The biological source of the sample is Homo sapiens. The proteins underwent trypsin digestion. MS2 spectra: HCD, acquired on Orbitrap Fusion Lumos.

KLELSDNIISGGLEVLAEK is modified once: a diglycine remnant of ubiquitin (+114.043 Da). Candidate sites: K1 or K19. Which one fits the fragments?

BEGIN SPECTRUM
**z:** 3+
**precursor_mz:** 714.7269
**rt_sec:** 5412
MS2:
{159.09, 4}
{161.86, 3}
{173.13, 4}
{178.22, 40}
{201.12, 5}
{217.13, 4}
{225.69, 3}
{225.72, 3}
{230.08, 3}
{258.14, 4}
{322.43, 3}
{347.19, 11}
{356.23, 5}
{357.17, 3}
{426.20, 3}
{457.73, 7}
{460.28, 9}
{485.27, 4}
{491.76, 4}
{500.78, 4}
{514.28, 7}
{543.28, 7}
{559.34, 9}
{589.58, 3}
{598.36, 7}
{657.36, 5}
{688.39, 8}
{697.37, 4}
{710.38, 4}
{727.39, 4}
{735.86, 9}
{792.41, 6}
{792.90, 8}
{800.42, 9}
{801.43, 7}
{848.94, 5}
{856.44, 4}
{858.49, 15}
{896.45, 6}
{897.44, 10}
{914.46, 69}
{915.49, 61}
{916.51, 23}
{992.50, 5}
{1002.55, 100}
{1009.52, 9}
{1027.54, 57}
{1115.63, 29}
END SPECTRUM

The ions b7 at 914.46, y10 at 1002.55 and b8 at 1027.54 fit K1 and not K19. site: K1 | peptide: K[+114.0429]LELSDNIISGGLEVLAEK.

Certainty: almost certain, 99%
What each peak is: 347.19: y3, 460.28: y4, 559.34: y5, 688.39: y6, 858.49: y8, 1002.55: y10, 1115.63: y11, 356.23: b2, 485.27: b3, 598.36: b4, 800.42: b6, 914.46: b7, 457.73: b7++, 1027.54: b8, 514.28: b8++, 792.41: b14++, 258.14: y2-H2O, 896.45: b7-H2O, 897.44: b7-NH3, 1009.52: b8-H2O, 173.13: internal-LS-CO, 201.12: internal-LS, 230.08: internal-DN, 357.17: internal-GGLE, 792.90: b14++ iso1